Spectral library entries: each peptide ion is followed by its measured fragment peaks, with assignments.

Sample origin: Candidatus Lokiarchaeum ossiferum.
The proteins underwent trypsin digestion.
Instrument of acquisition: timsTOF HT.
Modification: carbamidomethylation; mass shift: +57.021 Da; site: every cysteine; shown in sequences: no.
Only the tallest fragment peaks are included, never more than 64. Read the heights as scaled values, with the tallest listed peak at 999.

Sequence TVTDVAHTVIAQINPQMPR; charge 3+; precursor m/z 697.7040
195.071; 139 | 226.115; 118 | 228.130; 149 | 228.136; 112 | 315.160; 171 |
354.658; 288 | 403.222; 120 | 404.217; 130 | 417.197; 113 b(4) | 449.244; 154 |
475.256; 125 | 492.259; 115 y(8)++ | 516.271; 122 b(5) | 519.295; 133 b(10)++ | 519.773; 118 |
520.287; 130 | 523.977; 140 | 531.246; 138 | 543.755; 112 | 549.775; 124 |
554.810; 133 b(11)++ | 563.818; 115 | 578.701; 144 | 607.288; 110 | 619.833; 124 |
628.308; 137 | 628.326; 999 y(5) | 638.603; 115 | 648.330; 107 | 650.366; 293 |
655.361; 116 | 691.702; 204 precursor-H2O+++ | 692.374; 171 | 722.852; 126 | 726.342; 126 |
742.356; 206 | 742.374; 403 y(6) | 743.364; 350 | 753.336; 265 | 773.420; 349 |
786.763; 134 | 788.389; 119 | 837.447; 171 | 846.795; 129 | 855.452; 284 y(7) |
856.439; 152 | 904.000; 157 | 905.168; 126 | 908.470; 105 | 924.495; 122 b(9) |
925.480; 150 | 925.495; 126 b(9) isotope | 945.999; 110 y(17)++ | 946.507; 295 | 946.990; 202 |
983.516; 192 y(8) | 1036.535; 126 | 1037.556; 216 b(10) | 1038.564; 288 | 1054.516; 110 |
1054.559; 112 y(9) | 1108.565; 130 | 1130.465; 129 | 1236.654; 194 b(12)
ID confidence: 0.99

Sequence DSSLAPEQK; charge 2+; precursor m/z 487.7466
209.071; 30 | 213.089; 37 | 227.065; 59 | 228.091; 37 | 254.069; 77 |
258.103; 51 | 272.087; 188 b(3)-H2O | 273.095; 29 | 275.170; 78 y(2) | 290.089; 32 |
305.126; 44 | 315.165; 41 | 331.193; 31 | 339.166; 34 | 341.180; 41 |
355.156; 103 | 369.175; 58 | 373.176; 30 | 376.185; 35 | 378.208; 40 |
383.206; 31 | 385.167; 54 b(4)-H2O | 385.181; 41 | 386.199; 42 y(3)-H2O | 403.183; 35 b(4) |
404.206; 61 | 421.728; 100 | 428.210; 39 | 428.232; 32 | 435.723; 50 |
442.238; 50 | 444.210; 69 | 465.748; 62 | 466.241; 31 | 483.310; 66 |
484.239; 31 y(4)-NH3 | 501.266; 999 y(4) | 501.289; 36 | 502.259; 78 | 502.288; 44 |
512.258; 41 | 555.276; 42 y(5)-NH3 | 571.319; 44 | 571.327; 45 | 572.276; 31 |
572.303; 707 y(5) | 572.323; 52 | 574.280; 49 | 608.290; 39 | 617.799; 38 |
623.840; 32 | 631.343; 35 | 656.272; 34 | 682.928; 49 | 685.383; 115 y(6) |
689.389; 31 | 694.023; 45 | 734.331; 212 | 742.369; 30 | 772.418; 495 y(7) |
772.443; 45 | 793.363; 37 | 859.461; 34 y(8) | 1176.577; 33
ID confidence: 0.99

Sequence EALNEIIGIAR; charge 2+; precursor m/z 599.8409
227.067; 86 | 228.134; 69 internal-LN | 244.085; 88 | 245.072; 98 | 246.153; 68 y(2) |
289.108; 116 | 294.149; 114 | 307.142; 79 | 308.652; 101 | 310.212; 71 |
333.113; 93 | 334.144; 71 | 357.180; 128 | 385.171; 84 | 416.259; 352 y(4) |
420.104; 84 | 434.264; 79 y(8)-H2O++ | 441.202; 76 | 447.252; 69 | 491.303; 73 |
529.343; 999 y(5) | 535.818; 87 | 539.240; 482 b(5)-H2O | 541.219; 86 | 541.232; 106 |
550.306; 109 | 551.251; 72 | 555.629; 97 | 557.265; 81 b(5) | 574.215; 68 |
577.219; 73 | 581.779; 70 | 589.296; 69 | 590.348; 77 | 602.357; 71 |
607.307; 76 | 624.296; 74 | 624.335; 70 | 625.315; 82 | 626.298; 94 |
630.309; 80 | 630.371; 70 | 640.293; 84 | 642.430; 361 y(6) | 653.315; 72 b(6)-NH3 |
677.231; 68 | 692.364; 69 | 710.101; 96 | 751.375; 193 | 761.431; 86 |
771.457; 197 | 771.473; 326 y(7) | 800.340; 81 | 805.141; 114 | 850.475; 74 |
885.514; 587 y(8) | 886.538; 87 | 899.525; 163 | 903.427; 209 | 989.519; 224 |
998.601; 137 y(9) | 1014.573; 82 | 1014.593; 93 | 1098.637; 86
ID confidence: 0.99